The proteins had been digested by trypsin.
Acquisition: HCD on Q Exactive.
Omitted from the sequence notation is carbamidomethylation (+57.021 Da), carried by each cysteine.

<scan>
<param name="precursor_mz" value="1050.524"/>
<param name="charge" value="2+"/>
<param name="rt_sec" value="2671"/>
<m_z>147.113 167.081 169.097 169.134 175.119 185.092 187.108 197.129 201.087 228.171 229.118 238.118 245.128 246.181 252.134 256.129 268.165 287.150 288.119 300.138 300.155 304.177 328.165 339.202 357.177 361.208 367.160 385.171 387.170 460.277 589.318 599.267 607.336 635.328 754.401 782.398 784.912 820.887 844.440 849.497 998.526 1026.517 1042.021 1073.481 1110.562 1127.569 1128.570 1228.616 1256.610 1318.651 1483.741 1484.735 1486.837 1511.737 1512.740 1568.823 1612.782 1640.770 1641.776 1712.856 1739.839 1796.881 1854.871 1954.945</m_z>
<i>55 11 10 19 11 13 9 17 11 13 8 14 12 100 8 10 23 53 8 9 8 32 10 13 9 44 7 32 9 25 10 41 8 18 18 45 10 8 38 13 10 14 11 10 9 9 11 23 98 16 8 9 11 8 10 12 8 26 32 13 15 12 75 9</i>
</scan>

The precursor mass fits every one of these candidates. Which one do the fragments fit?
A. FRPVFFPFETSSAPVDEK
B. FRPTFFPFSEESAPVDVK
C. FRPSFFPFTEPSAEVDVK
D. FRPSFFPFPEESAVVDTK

It is C, FRPSFFPFTEPSAEVDVK. b and y ions that find a matching peak: 3 for A, 13 for B, 20 for C and 8 for D.

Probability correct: 99%
Ions assigned: 147.113 = y1+, 246.181 = y2+, 361.208 = y3+, 460.277 = y4+, 589.318 = y5+, 844.440 = y8+, 1318.651 = y12+, 1612.782 = y14+, 1796.881 = y16+, 304.177 = b2+, 635.328 = b5+, 782.398 = b6+, 1026.517 = b8+, 1127.569 = b9+, 1256.610 = b10+, 1511.737 = b13+, 1640.770 = b14+, 820.887 = b14++, 1739.839 = b15+, 1854.871 = b16+, 228.171 = y2-H2O+, 287.150 = b2-NH3+, 607.336 = a5+, 754.401 = a6+, 998.526 = a8+, 1228.616 = a10+, 1483.741 = a13+, 1042.021 = precursor-NH3++, 167.081 = internal PS-H2O, 185.092 = internal PS, 201.087 = internal AE, 229.118 = internal EV, 238.118 = internal PSA-H2O, 245.128 = internal FP, 256.129 = internal PSA, 288.119 = internal SAE, 300.155 = internal AEV, 385.171 = internal EPSA, 599.267 = internal PSAEVD, 1128.570 = b9+ 13C, 1484.735 = a13+ 13C, 1512.740 = b13+ 13C, 1641.776 = b14+ 13C